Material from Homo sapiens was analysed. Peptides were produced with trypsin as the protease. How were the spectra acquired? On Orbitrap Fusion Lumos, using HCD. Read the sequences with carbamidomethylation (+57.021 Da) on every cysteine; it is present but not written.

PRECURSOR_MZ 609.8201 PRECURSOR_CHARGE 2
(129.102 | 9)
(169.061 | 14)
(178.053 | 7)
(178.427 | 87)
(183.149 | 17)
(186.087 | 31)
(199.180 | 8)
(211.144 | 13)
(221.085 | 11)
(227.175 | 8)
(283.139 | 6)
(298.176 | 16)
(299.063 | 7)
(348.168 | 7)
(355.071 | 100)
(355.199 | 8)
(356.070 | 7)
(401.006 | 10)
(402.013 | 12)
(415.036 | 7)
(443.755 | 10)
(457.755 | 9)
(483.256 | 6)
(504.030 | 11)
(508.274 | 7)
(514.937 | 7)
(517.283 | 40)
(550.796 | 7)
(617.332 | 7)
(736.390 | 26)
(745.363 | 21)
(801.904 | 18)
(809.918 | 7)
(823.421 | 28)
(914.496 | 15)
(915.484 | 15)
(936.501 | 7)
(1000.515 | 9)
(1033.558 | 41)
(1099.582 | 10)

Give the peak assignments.
736.390,y6
823.421,y7
936.501,y8
1033.558,y9
517.283,y9++
186.087,b2
283.139,b3
483.256,b5
1000.515,b9
1099.582,b10
508.274,y9-H2O++
169.061,b2-NH3
298.176,int PLS
355.199,int PEK
617.332,int PEKYV

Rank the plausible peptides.
GQPLSPEKYVT, firm, 99%

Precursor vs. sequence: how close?
The mass error is -2.9 ppm, as the calculated m/z is 609.8219.